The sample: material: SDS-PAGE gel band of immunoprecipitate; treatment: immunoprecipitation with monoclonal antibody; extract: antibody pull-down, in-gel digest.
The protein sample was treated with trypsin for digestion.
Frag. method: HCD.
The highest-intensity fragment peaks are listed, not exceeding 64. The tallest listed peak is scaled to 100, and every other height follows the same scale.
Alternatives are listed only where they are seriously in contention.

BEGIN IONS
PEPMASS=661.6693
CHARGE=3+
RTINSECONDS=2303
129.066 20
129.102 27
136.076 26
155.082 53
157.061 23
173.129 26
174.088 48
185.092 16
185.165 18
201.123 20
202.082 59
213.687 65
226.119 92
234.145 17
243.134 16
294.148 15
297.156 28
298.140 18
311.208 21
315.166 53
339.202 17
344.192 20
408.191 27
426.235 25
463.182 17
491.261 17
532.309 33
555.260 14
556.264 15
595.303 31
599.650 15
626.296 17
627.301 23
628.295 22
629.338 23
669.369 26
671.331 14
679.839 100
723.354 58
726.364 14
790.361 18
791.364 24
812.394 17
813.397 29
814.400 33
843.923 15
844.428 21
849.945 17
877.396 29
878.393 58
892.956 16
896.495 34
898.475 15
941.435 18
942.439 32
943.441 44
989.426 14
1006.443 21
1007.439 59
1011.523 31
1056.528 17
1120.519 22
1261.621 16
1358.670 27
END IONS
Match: AGAPGALSPSYDGGLHGLQSK (98%)
Calculated monoisotopic mass: 1981.9858 Da; Error: +0.2 ppm; Matched intensity: 38%; Bond coverage: 11 of 20; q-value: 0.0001; Protein match: Transcription factor E2-alpha (TCF3, P15923); Species: Homo sapiens; Precursor neutral mass: 1981.986 Da; Residues the ladder does not order: A1-G2, G5-L7, S10-Y11, G13-L15, G17-Q19, S20-K21
Fragment assignments:
234.145 y(2)+
532.309 y(5)+
669.369 y(6)+
896.495 y(9)+
1011.523 y(10)+
1261.621 y(12)+
1358.670 y(13)+
679.839 y(13)++
723.354 y(14)++
843.923 y(17)++
595.303 y(18)+++
129.066 b(2)+
297.156 b(4)+
129.102 y(1)-H2O+
344.192 y(3)-H2O+
671.331 y(13)-NH3++
226.119 GAP internal
339.202 PGAL internal
426.235 PGALS internal
463.182 PSYD internal
136.076 imm. Y
844.428 y(17)++ isotope
Another precursor seems to contribute: NSLESYAFNM(ox)K (2+, m/z 660.30): b(2)+ 202.082, y(2)+ 294.148, b(3)+ 315.166, y(3)+ 408.191, y(4)+ 555.260, y(5)+ 626.296